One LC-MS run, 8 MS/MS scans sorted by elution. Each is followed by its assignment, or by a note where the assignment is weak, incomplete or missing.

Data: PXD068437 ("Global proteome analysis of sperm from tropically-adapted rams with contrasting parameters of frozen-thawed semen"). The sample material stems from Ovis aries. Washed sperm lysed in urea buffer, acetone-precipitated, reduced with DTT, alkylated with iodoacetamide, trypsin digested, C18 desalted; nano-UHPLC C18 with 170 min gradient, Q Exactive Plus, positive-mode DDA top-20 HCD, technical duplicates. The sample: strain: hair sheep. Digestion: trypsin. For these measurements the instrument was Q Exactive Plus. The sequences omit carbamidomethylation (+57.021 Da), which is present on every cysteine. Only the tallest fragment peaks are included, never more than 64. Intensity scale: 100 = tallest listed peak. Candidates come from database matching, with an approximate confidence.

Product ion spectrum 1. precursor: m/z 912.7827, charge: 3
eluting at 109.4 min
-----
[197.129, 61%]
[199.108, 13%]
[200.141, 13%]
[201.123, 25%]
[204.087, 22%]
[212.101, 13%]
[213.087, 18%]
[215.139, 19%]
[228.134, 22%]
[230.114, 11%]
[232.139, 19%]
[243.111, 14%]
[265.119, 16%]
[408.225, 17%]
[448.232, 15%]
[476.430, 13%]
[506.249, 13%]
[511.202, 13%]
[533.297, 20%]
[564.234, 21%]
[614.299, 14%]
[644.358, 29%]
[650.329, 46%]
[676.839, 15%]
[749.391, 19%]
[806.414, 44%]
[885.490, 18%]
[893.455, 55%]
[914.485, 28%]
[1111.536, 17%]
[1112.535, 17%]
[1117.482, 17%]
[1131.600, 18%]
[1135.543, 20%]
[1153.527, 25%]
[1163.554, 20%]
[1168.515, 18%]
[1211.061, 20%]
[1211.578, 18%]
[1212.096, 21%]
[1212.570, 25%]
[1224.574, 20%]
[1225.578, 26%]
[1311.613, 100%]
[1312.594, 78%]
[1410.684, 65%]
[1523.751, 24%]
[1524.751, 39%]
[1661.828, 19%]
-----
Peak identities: 448.232 [y3+], 650.329 [y5+], 749.391 [y6+], 806.414 [y7+], 893.455 [y8+], 1153.527 [y10+], 1224.574 [y11+], 1311.613 [y12+], 1410.684 [y13+], 1523.751 [y14+], 1211.061 [y22++], 215.139 [b2+], 1135.543 [y10-H2O+], 197.129 [b2-H2O+], 199.108 [internal-TP], 200.141 [internal-LN-CO], 201.123 [internal-VT], 228.134 [internal-LN], 265.119 [internal-TY], 1225.578 [y11+ iso1], 1524.751 [y14+ iso1]
Sequence: LTTPTYGDLNHLVSAT[Formyl]MSGVTTCLR
How sure: 0.85
Molecular formula: C116H190N32O40S2
Precursor error: +0.2 ppm
Measured neutral mass: 2735.326 Da
Residues whose order the peaks leave open: L1-T2, P4-H11, T16-M17, C23-R25

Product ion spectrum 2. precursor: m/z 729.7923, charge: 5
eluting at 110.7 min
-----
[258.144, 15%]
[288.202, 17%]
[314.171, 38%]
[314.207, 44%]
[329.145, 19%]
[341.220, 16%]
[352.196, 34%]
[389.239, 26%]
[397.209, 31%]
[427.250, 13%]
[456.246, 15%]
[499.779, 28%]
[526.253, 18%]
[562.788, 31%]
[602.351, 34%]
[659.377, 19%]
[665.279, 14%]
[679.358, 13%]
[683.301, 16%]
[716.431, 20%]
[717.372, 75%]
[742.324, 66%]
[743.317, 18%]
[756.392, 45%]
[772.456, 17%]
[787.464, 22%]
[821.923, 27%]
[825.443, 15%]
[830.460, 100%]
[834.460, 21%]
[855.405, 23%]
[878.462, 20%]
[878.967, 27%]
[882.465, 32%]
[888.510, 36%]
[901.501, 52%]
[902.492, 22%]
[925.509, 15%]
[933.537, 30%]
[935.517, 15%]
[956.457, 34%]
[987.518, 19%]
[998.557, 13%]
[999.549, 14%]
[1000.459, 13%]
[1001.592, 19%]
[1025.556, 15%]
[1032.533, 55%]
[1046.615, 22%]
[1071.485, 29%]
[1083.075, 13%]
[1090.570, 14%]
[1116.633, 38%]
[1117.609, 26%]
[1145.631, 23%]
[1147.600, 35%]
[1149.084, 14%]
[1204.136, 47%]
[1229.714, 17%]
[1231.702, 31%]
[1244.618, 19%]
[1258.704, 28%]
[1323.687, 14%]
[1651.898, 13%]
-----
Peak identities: 389.239 [y3+], 602.351 [y5+], 717.372 [y6+], 830.460 [y7+], 901.501 [y8+], 998.557 [y9+], 499.779 [y9++], 352.196 [b3+], 683.301 [b6+], 882.465 [b23+++], 258.144 [y2-H2O+], 665.279 [b6-H2O+], 314.207 [internal-LSL], 329.145 [internal-DNV], 397.209 [internal-LDPA], 456.246 [internal-NVLE]
Sequence: THLEDSLSLGRPLLIEDIREELDPALDNVLEK via the M+2 peak
How sure: 0.90
Molecular formula: C159H264N42O55
Measured neutral mass: 3643.925 Da (M+2 peak)
Residues whose order the peaks leave open: T1-L3, E4-S6, L7-D23, N28-V29, L30-K32

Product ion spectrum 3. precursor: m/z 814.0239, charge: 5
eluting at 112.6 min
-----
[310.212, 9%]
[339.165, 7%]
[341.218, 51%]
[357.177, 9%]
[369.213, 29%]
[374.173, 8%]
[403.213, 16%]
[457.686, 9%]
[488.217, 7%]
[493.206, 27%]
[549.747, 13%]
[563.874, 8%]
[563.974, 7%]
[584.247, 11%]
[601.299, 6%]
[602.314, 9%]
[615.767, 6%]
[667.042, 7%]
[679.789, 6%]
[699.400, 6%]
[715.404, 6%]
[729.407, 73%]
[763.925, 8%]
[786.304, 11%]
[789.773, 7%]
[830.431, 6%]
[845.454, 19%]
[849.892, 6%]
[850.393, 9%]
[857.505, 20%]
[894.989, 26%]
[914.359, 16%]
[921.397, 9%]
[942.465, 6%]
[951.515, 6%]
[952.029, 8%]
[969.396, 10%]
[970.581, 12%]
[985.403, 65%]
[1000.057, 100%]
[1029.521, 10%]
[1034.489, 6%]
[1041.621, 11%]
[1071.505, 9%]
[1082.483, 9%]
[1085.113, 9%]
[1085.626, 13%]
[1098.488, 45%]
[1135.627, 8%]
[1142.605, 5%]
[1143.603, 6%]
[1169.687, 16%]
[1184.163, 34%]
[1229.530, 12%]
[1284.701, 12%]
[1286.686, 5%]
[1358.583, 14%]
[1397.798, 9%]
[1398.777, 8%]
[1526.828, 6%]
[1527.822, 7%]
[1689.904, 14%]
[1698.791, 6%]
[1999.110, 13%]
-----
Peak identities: 403.213 [y3+], 729.407 [y6+], 857.505 [y7+], 970.581 [y8+], 1041.621 [y9+], 1169.687 [y10+], 1284.701 [y11+], 1397.798 [y12+], 699.400 [y12++], 1526.828 [y13+], 763.925 [y13++], 1689.904 [y14+], 845.454 [y14++], 563.974 [y14+++], 894.989 [y15++], 951.515 [y16++], 1999.110 [y17+], 1000.057 [y17++], 667.042 [y17+++], 1085.113 [y19++], 1135.627 [y20++], 1184.163 [y21++], 789.773 [y21+++], 584.247 [b5+], 786.304 [b7+], 914.359 [b8+], 457.686 [b8++], 985.403 [b9+], 493.206 [b9++], 1098.488 [b10+], 549.747 [b10++], 1229.530 [b11+], 1358.583 [b12+], 679.789 [b12++], 1698.791 [b15+], 849.892 [b15++], 1034.489 [b10-CH4SO+], 310.212 [internal-PIV], 339.165 [internal-ELN-H2O], 341.218 [internal-LNL], 357.177 [internal-ELN], 369.213 [internal-LPTG], 374.173 [internal-IME], 488.217 [internal-MELN], 602.314 [internal-PIVYE], 715.404 [internal-PIVYEL], 850.393 [b15++ iso1], 1527.822 [y13+ iso1]
Sequence: HLEGM[Oxidation]SDQAIMELNLPTGIPIVYELDQALKPTKPMR via the M+1 peak
How sure: 0.98
Molecular formula: C179H294N46O55S3
Measured neutral mass: 4065.083 Da (M+1 peak)
Residues whose order the peaks leave open: H1-M5, S6-D7, L13-L15, G18-I19, P31-K33, P34-R36

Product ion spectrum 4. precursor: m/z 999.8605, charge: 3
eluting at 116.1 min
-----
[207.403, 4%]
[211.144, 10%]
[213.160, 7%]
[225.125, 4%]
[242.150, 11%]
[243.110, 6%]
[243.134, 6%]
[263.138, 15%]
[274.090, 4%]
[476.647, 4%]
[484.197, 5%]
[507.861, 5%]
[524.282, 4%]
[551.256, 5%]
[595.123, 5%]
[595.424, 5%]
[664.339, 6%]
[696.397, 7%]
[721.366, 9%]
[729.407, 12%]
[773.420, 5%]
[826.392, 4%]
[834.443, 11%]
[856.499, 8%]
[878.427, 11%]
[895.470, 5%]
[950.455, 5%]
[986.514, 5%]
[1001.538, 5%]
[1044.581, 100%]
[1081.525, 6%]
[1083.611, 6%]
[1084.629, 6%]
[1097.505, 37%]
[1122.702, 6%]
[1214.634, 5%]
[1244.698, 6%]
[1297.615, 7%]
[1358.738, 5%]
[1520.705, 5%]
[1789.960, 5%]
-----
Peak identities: 721.366 [y6+], 834.443 [y7+], 1044.581 [y9+], 1244.698 [y11+], 1358.738 [y12+], 242.150 [b2+], 696.397 [b6+], 225.125 [b2-NH3+]
Sequence: LQVNQLSQADLDELANSIPILTYGQPR via the M+1 peak
How sure: 0.85
Molecular formula: C131H214N36O44
Measured neutral mass: 2996.560 Da (M+1 peak)
Residues whose order the peaks leave open: L1-Q2, V3-L6, S7-A15, S17-I18, P19-I20, T22-R27

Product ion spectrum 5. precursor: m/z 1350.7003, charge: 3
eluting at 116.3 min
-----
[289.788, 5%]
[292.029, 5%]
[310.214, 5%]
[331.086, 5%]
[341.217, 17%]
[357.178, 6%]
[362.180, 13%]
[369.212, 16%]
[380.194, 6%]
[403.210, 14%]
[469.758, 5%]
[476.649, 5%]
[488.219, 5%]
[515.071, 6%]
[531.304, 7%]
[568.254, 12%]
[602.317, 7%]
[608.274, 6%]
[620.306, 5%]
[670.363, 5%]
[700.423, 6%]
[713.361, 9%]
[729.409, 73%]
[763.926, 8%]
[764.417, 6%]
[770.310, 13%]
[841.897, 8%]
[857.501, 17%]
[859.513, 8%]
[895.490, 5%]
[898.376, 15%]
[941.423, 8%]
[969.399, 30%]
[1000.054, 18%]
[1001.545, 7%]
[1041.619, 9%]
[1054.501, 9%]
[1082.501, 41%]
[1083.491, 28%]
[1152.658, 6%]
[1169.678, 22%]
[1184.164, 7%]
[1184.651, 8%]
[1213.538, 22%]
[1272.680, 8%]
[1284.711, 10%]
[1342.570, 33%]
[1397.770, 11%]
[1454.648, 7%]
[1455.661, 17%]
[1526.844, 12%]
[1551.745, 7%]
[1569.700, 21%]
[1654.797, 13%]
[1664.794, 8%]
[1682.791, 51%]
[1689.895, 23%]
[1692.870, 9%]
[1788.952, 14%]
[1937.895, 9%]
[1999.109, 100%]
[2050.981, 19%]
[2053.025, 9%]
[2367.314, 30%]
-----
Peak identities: 403.210 [y3+], 531.304 [y4+], 729.409 [y6+], 857.501 [y7+], 1041.619 [y9+], 1169.678 [y10+], 1284.711 [y11+], 1397.770 [y12+], 1526.844 [y13+], 763.926 [y13++], 1689.895 [y14+], 1788.952 [y15+], 1999.109 [y17+], 1000.054 [y17++], 2367.314 [y21+], 1184.164 [y21++], 380.194 [b3+], 568.254 [b5+], 770.310 [b7+], 898.376 [b8+], 969.399 [b9+], 1082.501 [b10+], 1213.538 [b11+], 1342.570 [b12+], 1455.661 [b13+], 1569.700 [b14+], 1682.791 [b15+], 841.897 [b15++], 1937.895 [b18+], 2050.981 [b19+], 1152.658 [y10-NH3+], 362.180 [b3-H2O+], 1664.794 [b15-H2O+], 1054.501 [a10+], 1654.797 [a15+], 310.214 [internal-PIV], 341.217 [internal-LNL], 357.178 [internal-ELN], 369.212 [internal-LPTG], 488.219 [internal-MELN], 602.317 [internal-PIVYE]
Sequence: HLEGMSDQAIMELNLPTGIPIVYELDQALKPTKPMR via the M+1 peak
How sure: 0.99
Molecular formula: C179H294N46O54S3
Measured neutral mass: 4049.079 Da (M+1 peak)
Residues whose order the peaks leave open: H1-E3, G4-M5, S6-D7, P16-G18, P20-I21, A28-L29, P31-T32, P34-R36

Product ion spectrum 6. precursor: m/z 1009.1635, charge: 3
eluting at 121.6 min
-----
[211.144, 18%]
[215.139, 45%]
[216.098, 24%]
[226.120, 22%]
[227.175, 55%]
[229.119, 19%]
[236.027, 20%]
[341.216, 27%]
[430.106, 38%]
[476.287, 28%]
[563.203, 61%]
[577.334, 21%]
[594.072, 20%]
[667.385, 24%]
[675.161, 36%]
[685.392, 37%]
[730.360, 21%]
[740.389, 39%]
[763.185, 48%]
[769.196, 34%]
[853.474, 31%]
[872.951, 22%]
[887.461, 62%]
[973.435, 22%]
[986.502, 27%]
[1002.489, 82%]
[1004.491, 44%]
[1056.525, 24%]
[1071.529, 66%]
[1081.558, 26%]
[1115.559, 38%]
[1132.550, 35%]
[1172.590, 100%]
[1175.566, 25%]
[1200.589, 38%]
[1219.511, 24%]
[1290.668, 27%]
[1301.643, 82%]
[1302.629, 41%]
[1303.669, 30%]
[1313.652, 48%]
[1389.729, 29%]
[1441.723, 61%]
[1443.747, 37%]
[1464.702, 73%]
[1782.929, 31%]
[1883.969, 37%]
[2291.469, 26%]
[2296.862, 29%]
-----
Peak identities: 476.287 [y4+], 577.334 [y5+], 740.389 [y6+], 887.461 [y7+], 1002.489 [y8+], 1115.559 [y9+], 1172.590 [y10+], 1301.643 [y11+], 1464.702 [y12+], 215.139 [b2+], 1132.550 [b11+]
Sequence: TLSSSTQANLEIDSLYEGIDFYTSITR via the M+1 peak
How sure: 0.90
Molecular formula: C132H206N32O49
Measured neutral mass: 3024.469 Da (M+1 peak)
Residues whose order the peaks leave open: T1-L2, S3-E11, I12-L15, S24-R27

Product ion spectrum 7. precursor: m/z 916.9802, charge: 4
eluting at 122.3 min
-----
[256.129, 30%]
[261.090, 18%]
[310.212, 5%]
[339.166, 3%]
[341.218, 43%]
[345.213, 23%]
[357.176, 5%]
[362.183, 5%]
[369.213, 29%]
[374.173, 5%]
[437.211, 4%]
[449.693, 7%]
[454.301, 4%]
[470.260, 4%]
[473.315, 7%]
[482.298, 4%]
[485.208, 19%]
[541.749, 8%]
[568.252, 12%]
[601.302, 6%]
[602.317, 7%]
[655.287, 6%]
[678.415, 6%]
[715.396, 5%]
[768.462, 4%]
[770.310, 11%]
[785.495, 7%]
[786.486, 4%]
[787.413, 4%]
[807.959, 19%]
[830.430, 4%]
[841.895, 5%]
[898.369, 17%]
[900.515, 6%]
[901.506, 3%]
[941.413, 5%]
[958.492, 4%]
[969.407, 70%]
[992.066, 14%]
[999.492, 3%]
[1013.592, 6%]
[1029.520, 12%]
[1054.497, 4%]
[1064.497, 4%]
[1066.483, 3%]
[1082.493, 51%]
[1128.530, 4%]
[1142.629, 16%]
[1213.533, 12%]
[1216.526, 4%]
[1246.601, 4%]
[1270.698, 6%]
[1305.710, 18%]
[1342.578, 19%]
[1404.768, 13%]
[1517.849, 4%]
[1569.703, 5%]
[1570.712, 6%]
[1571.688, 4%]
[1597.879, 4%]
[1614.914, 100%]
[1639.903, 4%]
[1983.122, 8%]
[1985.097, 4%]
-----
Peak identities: 345.213 [y3+], 473.315 [y4+], 785.495 [y7+], 900.515 [y8+], 1013.592 [y9+], 1142.629 [y10+], 1305.710 [y11+], 1404.768 [y12+], 1517.849 [y13+], 1614.914 [y14+], 807.959 [y14++], 1983.122 [y18+], 992.066 [y18++], 437.211 [b4+], 568.252 [b5+], 655.287 [b6+], 770.310 [b7+], 898.369 [b8+], 449.693 [b8++], 969.407 [b9+], 485.208 [b9++], 1082.493 [b10+], 541.749 [b10++], 1213.533 [b11+], 1342.578 [b12+], 1569.703 [b14+], 841.895 [b15++], 768.462 [y7-NH3+], 1597.879 [y14-NH3+], 362.183 [b3-H2O+], 1064.497 [b10-H2O+], 941.413 [a9+], 1054.497 [a10+], 256.129 [internal-PTG], 261.090 [internal-ME], 310.212 [internal-PIV], 339.166 [internal-ELN-H2O], 341.218 [internal-LNL], 357.176 [internal-ELN], 369.213 [internal-LPTG], 374.173 [internal-IME], 470.260 [internal-ELNL], 602.317 [internal-PIVYE], 1570.712 [b14+ iso1]
Sequence: HLEGMSDQAIMELNLPTGIPIVYELDQALKPTK
How sure: 0.99
Molecular formula: C163H266N40O51S2
Precursor error: +0.7 ppm
Measured neutral mass: 3663.892 Da
Residues whose order the peaks leave open: H1-G4, L13-N14, P16-I19, Q27-L29, P31-K33

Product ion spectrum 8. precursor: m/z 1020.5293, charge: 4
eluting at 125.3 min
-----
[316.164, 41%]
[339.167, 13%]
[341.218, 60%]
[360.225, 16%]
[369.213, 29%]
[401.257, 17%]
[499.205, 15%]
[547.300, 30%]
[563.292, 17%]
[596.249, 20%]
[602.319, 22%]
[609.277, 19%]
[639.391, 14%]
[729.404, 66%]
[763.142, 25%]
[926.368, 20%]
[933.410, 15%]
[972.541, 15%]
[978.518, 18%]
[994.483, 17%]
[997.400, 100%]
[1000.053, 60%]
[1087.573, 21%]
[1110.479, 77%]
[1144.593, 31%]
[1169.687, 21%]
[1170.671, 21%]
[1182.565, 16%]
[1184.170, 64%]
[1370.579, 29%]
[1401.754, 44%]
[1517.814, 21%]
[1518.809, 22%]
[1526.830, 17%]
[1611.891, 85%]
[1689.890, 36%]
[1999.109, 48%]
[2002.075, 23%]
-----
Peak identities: 729.404 [y6+], 1169.687 [y10+], 1526.830 [y13+], 1689.890 [y14+], 1999.109 [y17+], 1000.053 [y17++], 1184.170 [y21++], 341.218 [internal-QVI], 369.213 [internal-LPTG], 602.319 [internal-PIVYE]
Sequence: HLEGMSDQVIMELN[Deamidated]LPTGIPIVYELDQALKPTKPMR via the M+1 peak
How sure: 0.45
Also possible: HLEGMSDQ[Deamidated]VIMELNLPTGIPIVYELDQALKPTKPMR via the M+1 peak (confidence 0.10); HLEGMSDQVIMELNLPTGIPIVYELDQALKPTKPMR via the M+2 peak (confidence 0.05)
Deamidation and a 13C precursor both add about 1 Da.
Measured neutral mass: 4078.088 Da (M+1 peak)